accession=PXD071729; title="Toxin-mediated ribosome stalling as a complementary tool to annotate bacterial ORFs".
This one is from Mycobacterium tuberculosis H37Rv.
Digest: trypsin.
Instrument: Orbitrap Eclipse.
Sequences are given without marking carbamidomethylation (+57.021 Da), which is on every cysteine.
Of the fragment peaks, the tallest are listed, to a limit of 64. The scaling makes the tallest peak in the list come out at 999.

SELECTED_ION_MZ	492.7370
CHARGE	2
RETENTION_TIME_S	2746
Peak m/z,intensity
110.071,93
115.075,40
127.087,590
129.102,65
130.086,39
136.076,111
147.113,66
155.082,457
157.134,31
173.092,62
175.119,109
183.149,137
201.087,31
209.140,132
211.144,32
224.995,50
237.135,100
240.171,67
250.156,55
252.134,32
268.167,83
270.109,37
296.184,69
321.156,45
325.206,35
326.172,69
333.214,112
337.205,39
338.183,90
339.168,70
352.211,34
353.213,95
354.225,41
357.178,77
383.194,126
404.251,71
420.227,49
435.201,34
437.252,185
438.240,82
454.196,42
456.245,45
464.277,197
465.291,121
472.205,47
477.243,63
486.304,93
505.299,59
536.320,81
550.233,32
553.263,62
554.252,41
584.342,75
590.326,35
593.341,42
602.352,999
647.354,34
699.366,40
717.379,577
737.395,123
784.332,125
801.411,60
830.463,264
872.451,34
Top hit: YGPIYDEK - fairly high
Mods: none; Calculated monoisotopic mass: 983.4600 Da; Precursor mass error: -0.6 ppm; Intensity explained: 5%; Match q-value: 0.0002; Source protein: Conserved protein (Rv0822c, I6WZI4); Taxon: Mycobacterium tuberculosis; Neutral mass: 983.459 Da
Annotation: {"y1": 147.113, "y4": 554.252, "y1-18": 129.102, "y1-17": 130.086, "Y immonium": 136.076}
Apparently also in the isolation window: GPIDPTASVK (2+, m/z 492.77): b2 155.082, b3 268.167, y3 333.214, b4 383.194, y4 404.251, y5 505.299, y6 602.352, y7 717.379, y8 830.463